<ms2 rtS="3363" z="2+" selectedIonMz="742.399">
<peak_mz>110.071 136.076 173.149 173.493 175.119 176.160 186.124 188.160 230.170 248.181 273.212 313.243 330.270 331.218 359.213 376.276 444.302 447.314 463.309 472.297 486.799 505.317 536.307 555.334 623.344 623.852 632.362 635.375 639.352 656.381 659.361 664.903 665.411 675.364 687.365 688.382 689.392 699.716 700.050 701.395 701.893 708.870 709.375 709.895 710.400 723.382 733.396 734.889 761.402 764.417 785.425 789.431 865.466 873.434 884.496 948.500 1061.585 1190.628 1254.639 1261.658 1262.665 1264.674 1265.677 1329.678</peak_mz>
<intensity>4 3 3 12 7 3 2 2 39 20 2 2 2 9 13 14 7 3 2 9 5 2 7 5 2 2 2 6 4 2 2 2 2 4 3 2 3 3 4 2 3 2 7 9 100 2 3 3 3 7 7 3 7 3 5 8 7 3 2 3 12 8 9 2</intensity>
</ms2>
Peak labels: 230.170 whole tag | 331.218 a1 | 359.213 b1 | 376.276 y1 | 444.302 a2 | 472.297 b2 | 536.307 y2 | 555.334 b3-CH4SO | 635.375 y3 | 656.381 b4-CH4SO | 710.400 prec-CH4SO^2 | 733.396 prec-H2O^2 | 764.417 y4 | 785.425 b5-CH4SO | 865.466 y5 | 884.496 b6-CH4SO | 948.500 b6 | 1061.585 y7-CH4SO
Suggested sequence: [TMT6plex]-ELM[Oxidation]TEVC[Carbamidomethyl]K[TMT6plex]
Match probability: 99%
PTMs: a TMT 6/10/11-plex tag on the N-terminus, oxidation on M3, carbamidomethylation on C7 and a TMT 6/10/11-plex tag on K8; Intensity explained: 58%; Bond coverage: 7 of 7; Stretches of unproven order: none

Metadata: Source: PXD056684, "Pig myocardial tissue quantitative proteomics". The analysed material came from Sus scrofa domesticus. Experimental condition: strain: Large White; material: myocardial tissue. Enzymatic digestion was performed using trypsin. MS instrument: Orbitrap Fusion | fragmentation: HCD.